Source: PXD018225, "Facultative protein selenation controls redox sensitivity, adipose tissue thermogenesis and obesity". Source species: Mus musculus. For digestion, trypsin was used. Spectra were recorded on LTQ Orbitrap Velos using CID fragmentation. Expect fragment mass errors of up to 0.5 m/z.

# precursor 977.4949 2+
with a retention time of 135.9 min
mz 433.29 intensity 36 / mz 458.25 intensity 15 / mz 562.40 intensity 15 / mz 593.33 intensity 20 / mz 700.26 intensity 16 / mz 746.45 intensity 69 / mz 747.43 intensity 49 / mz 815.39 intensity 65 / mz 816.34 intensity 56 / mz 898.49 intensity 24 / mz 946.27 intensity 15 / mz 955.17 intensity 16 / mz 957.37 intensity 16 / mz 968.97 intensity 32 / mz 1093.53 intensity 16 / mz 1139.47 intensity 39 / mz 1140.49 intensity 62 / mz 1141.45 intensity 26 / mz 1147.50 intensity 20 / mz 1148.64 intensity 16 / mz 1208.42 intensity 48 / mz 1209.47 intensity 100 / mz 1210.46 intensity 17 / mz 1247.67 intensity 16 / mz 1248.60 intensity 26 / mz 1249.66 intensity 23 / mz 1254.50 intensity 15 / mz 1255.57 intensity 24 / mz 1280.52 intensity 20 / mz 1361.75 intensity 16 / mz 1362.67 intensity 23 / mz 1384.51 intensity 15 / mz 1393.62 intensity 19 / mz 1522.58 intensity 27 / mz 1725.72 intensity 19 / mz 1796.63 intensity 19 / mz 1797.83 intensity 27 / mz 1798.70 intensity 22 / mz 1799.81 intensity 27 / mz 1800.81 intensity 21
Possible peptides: {"[TMT6plex]-C[Nethylmaleimide]LEDMFDALEGK[TMT6plex]": "firm, 99%"}
Mods: a TMT 6/10/11-plex tag on the N-terminus, N-ethylmaleimide on C1 and a TMT 6/10/11-plex tag on K12
Molecular formula: C80[13C]8H138N16[15N]2O27S2
Calculated mass: 1952.9629 Da
Error: +6.3 ppm
Matched intensity: 30%
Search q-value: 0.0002
Species: Mus musculus
Order not shown by the fragments: L2-E3, A8-L9, G11-K12
Fragment ions:
746.45	y5
815.39	b4
1208.42	b7
1139.47	y8
433.29	y2
1093.53	b6
700.26	b3
562.40	y3
1254.50	y9
458.25	b1
946.27	b5